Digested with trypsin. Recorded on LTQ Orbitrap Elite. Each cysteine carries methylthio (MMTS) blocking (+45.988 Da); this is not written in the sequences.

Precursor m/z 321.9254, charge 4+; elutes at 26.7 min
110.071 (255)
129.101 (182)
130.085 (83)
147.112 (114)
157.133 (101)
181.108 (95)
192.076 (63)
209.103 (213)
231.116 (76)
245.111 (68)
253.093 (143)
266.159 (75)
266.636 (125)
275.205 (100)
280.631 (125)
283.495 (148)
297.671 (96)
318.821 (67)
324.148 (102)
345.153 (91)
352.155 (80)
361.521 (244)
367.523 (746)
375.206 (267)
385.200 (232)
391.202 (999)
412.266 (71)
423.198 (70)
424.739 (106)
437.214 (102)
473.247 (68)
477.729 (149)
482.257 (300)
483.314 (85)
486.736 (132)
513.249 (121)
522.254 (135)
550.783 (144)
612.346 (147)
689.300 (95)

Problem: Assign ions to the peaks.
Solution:
ion	m/z
y_10(3+)	391.202
y_9(3+)	367.523
y_8(2+)	482.257
y_6(2+)	375.206
imm. H	110.071
int AH	209.103
y_1-H2O	129.101
y_7(3+)	283.495
y_5	612.346
y_9(2+)	550.783
int HD	253.093
y_1	147.112
y_7(2+)	424.739
b_4	437.214
a_2	157.133
y_2	275.205
y_5-H2O(2+)	297.671
int AH-CO	181.108
y_1-NH3	130.085
int HK	266.159
y_3	412.266
int AHDV	423.198
y_8-H2O(2+)	473.247

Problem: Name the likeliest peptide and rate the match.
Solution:
1. LAHDVHEAHKK (prob. 0.99)

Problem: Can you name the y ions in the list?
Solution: y1, y2, y3, y5, y6, y7, y8, y9 and y10.